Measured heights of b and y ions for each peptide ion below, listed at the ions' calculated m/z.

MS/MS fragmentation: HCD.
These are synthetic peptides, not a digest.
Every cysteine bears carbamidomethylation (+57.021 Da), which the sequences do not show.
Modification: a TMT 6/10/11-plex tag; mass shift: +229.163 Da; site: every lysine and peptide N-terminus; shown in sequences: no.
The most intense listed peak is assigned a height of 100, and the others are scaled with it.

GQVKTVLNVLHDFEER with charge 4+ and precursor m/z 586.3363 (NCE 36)
175.119 18 y1
287.192 1 b1
304.162 5 y2
415.250 2 b2
416.683 22 y6 2+
433.204 2 y3
436.292 8 b4 2+
486.816 17 b5 2+
514.319 2 b3
522.759 2 y8 2+
536.350 30 b6 2+
550.015 1 b11 3+
580.273 23 y4
588.357 7 b12 3+
592.892 26 b7 2+
649.913 100 b8 2+
680.395 3 b14 3+
695.299 30 y5
699.448 44 b9 2+
723.409 5 b15 3+
755.990 17 b10 2+
832.358 45 y6
945.442 10 y7
1158.554 3 y9

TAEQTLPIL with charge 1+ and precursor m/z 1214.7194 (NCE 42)
245.186 2 y2
331.218 56 b1
342.239 2 y3
402.255 49 b2
531.298 100 b3
659.356 90 b4
760.404 26 b5
873.488 3 b6

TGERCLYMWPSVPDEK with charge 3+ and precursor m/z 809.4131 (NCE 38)
331.218 3 b1
337.195 5 b4 2+
359.203 15 y4 2+
376.276 24 y1
388.239 1 b2
417.210 5 b5 2+
473.753 5 b6 2+
500.779 2 y7 2+
505.318 52 y2
517.282 4 b3
555.284 31 b7 2+
620.345 19 y3
620.804 40 b8 2+
673.383 2 b4
713.844 27 b9 2+
717.398 100 y4
762.370 9 b10 2+
805.886 21 b11 2+
816.466 5 y5
833.414 1 b5
855.421 3 b12 2+
903.498 9 y6
946.498 2 b6
1000.551 20 y7
1048.511 1 y15 2+
1109.561 5 b7
1240.602 11 b8
1426.681 5 b9
1610.766 1 b11

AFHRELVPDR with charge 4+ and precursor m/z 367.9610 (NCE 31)
175.119 63 y1
194.103 22 y3 2+
247.817 9 b4 3+
290.146 22 y2
290.831 32 b5 3+
293.171 2 b3 2+
301.207 10 b1
328.526 10 b6 3+
371.222 26 b4 2+
387.199 100 y3
435.743 99 b5 2+
442.751 2 y7 2+
448.276 10 b2
486.267 2 y4
492.285 53 b6 2+
511.281 1 y8 2+
541.819 4 b7 2+
585.335 3 b3
728.394 1 y6

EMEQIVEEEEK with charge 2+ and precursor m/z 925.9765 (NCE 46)
359.213 100 b1
376.276 21 y1
490.253 42 b2
505.318 9 y2
619.296 73 b3
634.361 6 y3
747.354 60 b4
763.404 4 y4
860.439 12 b5
892.446 3 y5
959.507 3 b6
991.515 2 y6
1088.550 2 b7

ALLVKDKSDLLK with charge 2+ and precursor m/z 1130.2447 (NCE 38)
301.207 58 b1
376.276 97 y1
414.291 76 b2
489.360 29 y2
527.375 91 b3
581.384 46 y6 2+
602.444 100 y3
626.444 33 b4
717.471 14 y4
728.497 14 b7 2+
772.013 10 b8 2+
804.503 18 y5
817.526 16 y8 2+
829.526 83 b9 2+
867.061 14 y9 2+
886.068 21 b10 2+
923.603 16 y10 2+
942.610 25 b11 2+
980.145 31 y11 2+
983.702 28 b5
1098.729 91 b6
1161.761 57 y6
1276.788 17 y7
1634.046 13 y8
1658.046 29 b9

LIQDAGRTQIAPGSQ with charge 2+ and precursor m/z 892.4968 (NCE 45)
147.076 26 y1
234.108 20 y2
291.130 6 y3
343.254 100 b1
388.183 44 y4
456.338 37 b2
459.220 9 y5
492.295 6 b7 2+
542.819 2 b8 2+
584.397 20 b3
606.849 6 b9 2+
699.424 59 b4
770.461 16 b5
827.482 11 b6
957.511 9 y9
1084.631 3 b8
1085.570 20 y11
1200.597 2 y12

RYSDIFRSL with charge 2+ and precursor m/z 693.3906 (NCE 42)
132.102 11 y1
219.134 17 y2
375.235 9 y3
376.200 100 b4 2+
386.271 41 b1
432.742 10 b5 2+
506.277 50 b6 2+
522.303 41 y4
584.327 14 b7 2+
627.843 7 b8 2+
635.388 69 y5
750.414 6 y6
751.394 88 b4
837.446 8 y7
864.478 11 b5
1000.510 15 y8
1011.546 15 b6

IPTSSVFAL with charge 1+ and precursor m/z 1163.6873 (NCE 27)
343.254 100 b1
440.307 4 b2
541.355 12 b3
628.387 18 b4
715.419 31 b5
814.487 72 b6
821.440 98 y8
961.556 62 b7
1032.593 64 b8

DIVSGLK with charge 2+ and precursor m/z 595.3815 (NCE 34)
345.197 100 b1
376.276 46 y1
458.281 73 b2
489.360 10 y2
546.381 38 y3
557.350 68 b3
633.413 94 y4
644.382 24 b4
701.403 18 b5
732.482 63 y5
814.487 21 b6
845.566 42 y6

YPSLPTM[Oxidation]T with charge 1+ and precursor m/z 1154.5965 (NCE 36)
267.101 12 y2
368.149 7 y3
393.234 100 b1
465.201 16 y4
490.286 10 b2
577.318 62 b3
690.402 22 b4
762.370 2 y7
888.503 2 b6

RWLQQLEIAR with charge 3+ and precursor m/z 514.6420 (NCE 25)
175.119 55 y1
193.639 3 b1 2+
246.156 7 y2
286.679 5 b2 2+
343.221 8 b3 2+
359.240 36 y3
365.216 2 y6 2+
386.271 3 b1
407.250 21 b4 2+
471.280 20 b5 2+
488.283 29 y4
527.822 18 b6 2+
592.343 100 b7 2+
601.367 29 y5
648.885 57 b8 2+
684.404 83 b9 2+
729.425 25 y6
813.493 3 b4
857.484 7 y7
970.568 6 y8
1156.647 2 y9
1183.678 4 b7

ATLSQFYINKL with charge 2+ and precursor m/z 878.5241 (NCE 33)
301.207 55 b1
402.255 61 b2
489.360 32 y2
515.339 63 b3
602.371 42 b4
603.403 80 y3
716.487 41 y4
728.424 3 y10 2+
730.430 47 b5
812.977 100 b10 2+
877.498 56 b6
879.550 68 y5
1026.619 38 y6
1040.561 43 b7
1153.646 32 b8
1154.677 31 y7
1241.709 51 y8
1267.688 13 b9
1354.793 16 y9
1455.841 21 y10